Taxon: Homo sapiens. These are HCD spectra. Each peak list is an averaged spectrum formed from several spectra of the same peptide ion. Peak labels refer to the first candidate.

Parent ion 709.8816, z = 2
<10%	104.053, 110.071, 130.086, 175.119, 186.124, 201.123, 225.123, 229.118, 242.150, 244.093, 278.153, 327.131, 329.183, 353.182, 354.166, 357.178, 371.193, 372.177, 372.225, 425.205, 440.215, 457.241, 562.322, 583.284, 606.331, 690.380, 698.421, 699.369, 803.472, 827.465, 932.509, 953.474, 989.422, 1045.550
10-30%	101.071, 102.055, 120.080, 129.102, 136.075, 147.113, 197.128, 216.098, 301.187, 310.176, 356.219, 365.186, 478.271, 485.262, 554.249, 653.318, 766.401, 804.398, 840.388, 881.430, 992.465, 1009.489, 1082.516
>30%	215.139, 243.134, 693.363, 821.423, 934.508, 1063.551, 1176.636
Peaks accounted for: 147.113 = y1 +K; 278.153 = y2 +M; 365.186 = y3 +S; 478.271 = y4 +L; 606.331 = y5 +Q; 693.363 = y6 +S; 821.423 = y7 +Q; 934.508 = y8 +L; 1063.551 = y9 +E; 1176.636 = y10 +I; 243.134 = b2 +LE; 356.219 = b3 +I; 485.262 = b4 +E; 129.102 = y1-H2O; 130.086 = y1-NH3; 804.398 = y7-NH3; 1045.550 = y9-H2O; 225.123 = b2-H2O; 215.139 = a2; 201.123 = LS internal; 216.098 = QS internal; 242.150 = LQ internal; 329.183 = LQS internal; 353.182 = ELQ-H2O internal; 354.166 = EIE-H2O internal; 371.193 = ELQ internal; 372.177 = EIE internal; 457.241 = LQSQ internal; 101.071 = immonium Q; 102.055 = immonium E; 104.053 = immonium M
What it could be:
  LEIELQSQLSMK	0.99
Modifications: none; Elemental formula: C61H107N15O21S; Matched intensity: 68%; Backbone bonds with an ion: 10 of 11; Residues the ladder does not order: L1-E2